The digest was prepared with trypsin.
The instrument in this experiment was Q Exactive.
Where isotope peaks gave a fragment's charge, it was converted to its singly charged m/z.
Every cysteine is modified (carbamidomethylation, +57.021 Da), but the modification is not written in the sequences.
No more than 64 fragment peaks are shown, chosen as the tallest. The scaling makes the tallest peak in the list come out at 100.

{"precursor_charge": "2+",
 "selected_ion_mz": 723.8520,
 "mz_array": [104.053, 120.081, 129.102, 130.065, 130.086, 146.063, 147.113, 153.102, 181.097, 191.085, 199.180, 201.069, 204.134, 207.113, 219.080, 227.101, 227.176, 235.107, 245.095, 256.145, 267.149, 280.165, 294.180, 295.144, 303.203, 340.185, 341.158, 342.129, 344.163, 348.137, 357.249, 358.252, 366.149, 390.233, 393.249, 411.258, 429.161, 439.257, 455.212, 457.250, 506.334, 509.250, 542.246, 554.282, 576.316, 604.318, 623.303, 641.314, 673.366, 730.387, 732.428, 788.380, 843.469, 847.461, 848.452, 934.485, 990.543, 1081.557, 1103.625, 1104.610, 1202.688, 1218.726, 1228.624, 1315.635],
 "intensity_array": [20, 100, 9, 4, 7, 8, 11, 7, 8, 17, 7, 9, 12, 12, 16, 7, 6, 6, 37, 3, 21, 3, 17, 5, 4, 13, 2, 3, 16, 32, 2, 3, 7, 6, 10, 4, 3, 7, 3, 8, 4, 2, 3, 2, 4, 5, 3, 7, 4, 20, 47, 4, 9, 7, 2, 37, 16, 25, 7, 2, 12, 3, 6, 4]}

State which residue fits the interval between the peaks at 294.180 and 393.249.
The peaks are 99.069 apart, matching valine (V) with residue mass 99.068.

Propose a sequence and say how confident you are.
MSFFSDPELVFK
Probability: 99%
Next best: -

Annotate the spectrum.
y1 +K	147.113
y2 +F	294.180
y3 +V	393.249
y4 +L	506.334
y6 +PE	732.428
y7 +D	847.461
y8 +S	934.485
y9 +F	1081.557
y10 +F	1228.624
b2 +MS	219.080
b3 +F	366.149
y1-H2O	129.102
y1-NH3	130.086
b2-H2O	201.069
b3-H2O	348.137
a2	191.085
int SF-CO	207.113
int PE	227.101
int SF	235.107
int FF-CO	267.149
int FF	295.144
int PEL	340.185
int DPE	342.129
int SDPE	429.161
int PELV	439.257
int DPEL	455.212
immonium M	104.053
immonium F	120.081

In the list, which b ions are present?
b2 and b3.

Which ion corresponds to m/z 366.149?
m/z 366.149 is identified as b3, representing the first 3 residues (MSF), charge 1+.